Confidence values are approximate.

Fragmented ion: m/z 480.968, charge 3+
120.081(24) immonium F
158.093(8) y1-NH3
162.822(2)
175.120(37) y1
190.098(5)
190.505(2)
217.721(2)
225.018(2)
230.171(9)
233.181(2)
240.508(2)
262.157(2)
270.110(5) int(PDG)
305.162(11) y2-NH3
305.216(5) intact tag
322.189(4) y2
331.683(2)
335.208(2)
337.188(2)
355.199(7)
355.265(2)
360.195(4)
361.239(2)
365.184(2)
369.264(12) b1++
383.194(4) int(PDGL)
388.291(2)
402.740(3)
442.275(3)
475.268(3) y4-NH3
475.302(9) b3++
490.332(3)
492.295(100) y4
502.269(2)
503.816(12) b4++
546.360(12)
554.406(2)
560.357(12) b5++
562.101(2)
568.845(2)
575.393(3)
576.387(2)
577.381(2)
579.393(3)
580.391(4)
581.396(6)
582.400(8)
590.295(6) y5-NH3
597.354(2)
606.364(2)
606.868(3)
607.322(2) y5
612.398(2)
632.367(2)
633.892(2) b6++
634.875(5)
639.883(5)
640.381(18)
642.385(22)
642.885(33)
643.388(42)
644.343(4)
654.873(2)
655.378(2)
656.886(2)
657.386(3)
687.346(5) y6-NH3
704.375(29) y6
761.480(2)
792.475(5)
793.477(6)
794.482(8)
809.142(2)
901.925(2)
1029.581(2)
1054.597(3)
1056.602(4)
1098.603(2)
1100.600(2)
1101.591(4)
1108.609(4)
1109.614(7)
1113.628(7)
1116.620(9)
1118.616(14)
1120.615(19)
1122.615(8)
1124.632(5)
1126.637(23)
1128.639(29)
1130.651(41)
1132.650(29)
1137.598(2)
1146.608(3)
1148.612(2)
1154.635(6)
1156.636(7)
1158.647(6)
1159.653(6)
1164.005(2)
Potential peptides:
* [TMTpro]-K[TMTpro]PDGLFR [99%]
Chemical formula: C54[13C]14H111N13[15N]4O16
Monoisotopic mass: 1439.8746 Da
Matched intensity: 35%
Cleavages seen: 6 of 6
From protein: Mitochondrial tRNA-specific 2-thiouridylase 1 (Trmu, Q9DAT5)
Measured neutral mass: 1439.882 Da

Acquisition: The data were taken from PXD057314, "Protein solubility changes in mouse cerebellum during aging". Organism(s): Mus musculus. Sample conditions: run type: fraction series; material: cerebellum; fraction: 20. Digestion enzyme: trypsin. The instrument was Orbitrap Exploris 480, and the fragmentation method was HCD.